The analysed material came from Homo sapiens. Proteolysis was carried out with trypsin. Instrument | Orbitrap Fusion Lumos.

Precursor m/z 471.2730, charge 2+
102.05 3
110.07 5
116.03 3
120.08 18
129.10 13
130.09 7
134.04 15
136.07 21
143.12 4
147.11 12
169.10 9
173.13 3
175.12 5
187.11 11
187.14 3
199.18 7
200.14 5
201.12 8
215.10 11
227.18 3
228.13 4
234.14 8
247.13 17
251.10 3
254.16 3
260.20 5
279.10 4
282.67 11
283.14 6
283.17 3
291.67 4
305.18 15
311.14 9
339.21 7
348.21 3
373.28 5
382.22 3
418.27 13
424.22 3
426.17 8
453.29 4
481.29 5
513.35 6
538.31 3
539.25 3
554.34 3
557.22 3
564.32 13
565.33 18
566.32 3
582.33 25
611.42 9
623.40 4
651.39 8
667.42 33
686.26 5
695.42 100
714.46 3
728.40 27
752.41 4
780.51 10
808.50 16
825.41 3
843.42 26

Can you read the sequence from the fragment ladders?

The neutral mass calculated from the precursor m/z 471.2730 and charge 2+ is 940.531 Da.

b series, read from the N-terminus, starting from a proton (1.007):
b2 254.16: +253.15 = a gap that fits P + R (order open)
b3 382.22: +128.06 = Q
b4 481.29: +99.07 = V
b5 582.33: +101.04 = T
b6 695.42: +113.09 = L/I
b7 808.50: +113.08 = L/I
Taking water and the last b ion from MH+ leaves 115.03 = D

These singly charged ions give only part of the sequence: [253.15 Da]QVTLLD. Leu and Ile weigh the same, so both are written L.

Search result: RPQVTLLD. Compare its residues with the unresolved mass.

The gap of 253.15 is RP, calculated 253.154.
Calculated mass 940.534 Da; observed 940.531 Da.

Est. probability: 98%
Ion assignments:
* 695.42 = b6
* 667.42 = a6
* 582.33 = b5
* 247.13 = y2
* 808.50 = b7
* 134.04 = y1
* 564.32 = b5-18
* 282.67 = b5-18(2+)
* 780.51 = a7
* 339.21 = b6-18(2+)
* 481.29 = b4
* 291.67 = b5(2+)
* 453.29 = a4
* 382.22 = b3
* 348.21 = b6(2+)
* 254.16 = b2
* 116.03 = y1-18
* 554.34 = a5